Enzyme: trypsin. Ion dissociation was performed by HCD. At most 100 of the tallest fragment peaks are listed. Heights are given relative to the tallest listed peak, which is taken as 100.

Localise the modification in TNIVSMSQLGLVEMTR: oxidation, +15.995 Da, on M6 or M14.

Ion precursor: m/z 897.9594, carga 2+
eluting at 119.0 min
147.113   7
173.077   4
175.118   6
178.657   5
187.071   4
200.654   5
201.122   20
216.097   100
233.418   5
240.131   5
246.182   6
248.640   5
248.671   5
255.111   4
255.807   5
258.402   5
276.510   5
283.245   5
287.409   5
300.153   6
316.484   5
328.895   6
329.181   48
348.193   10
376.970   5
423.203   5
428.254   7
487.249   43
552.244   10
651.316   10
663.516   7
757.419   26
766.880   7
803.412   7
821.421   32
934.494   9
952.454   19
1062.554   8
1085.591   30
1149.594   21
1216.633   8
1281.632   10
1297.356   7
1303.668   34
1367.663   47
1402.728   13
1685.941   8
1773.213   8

ion(s): y5+ at 651.316, y7+ at 821.421 and y10+ at 1149.594 | fits: M14 | does not fit: M6. The modification resides on M14; written in full, TNIVSMSQLGLVEM(ox)TR.

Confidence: 99%
Peaks accounted for: {"175.118": "y1+", "423.203": "y3+", "552.244": "y4+", "651.316": "y5+", "821.421": "y7+", "934.494": "y8+", "1062.554": "y9+", "1149.594": "y10+", "1367.663": "y12+", "216.097": "b2+", "329.181": "b3+", "428.254": "b4+", "757.419": "y7-CH4SO+", "803.412": "y7-H2O+", "1085.591": "y10-CH4SO+", "1216.633": "y11-CH4SO+", "1303.668": "y12-CH4SO+", "1402.728": "y13-CH4SO+"}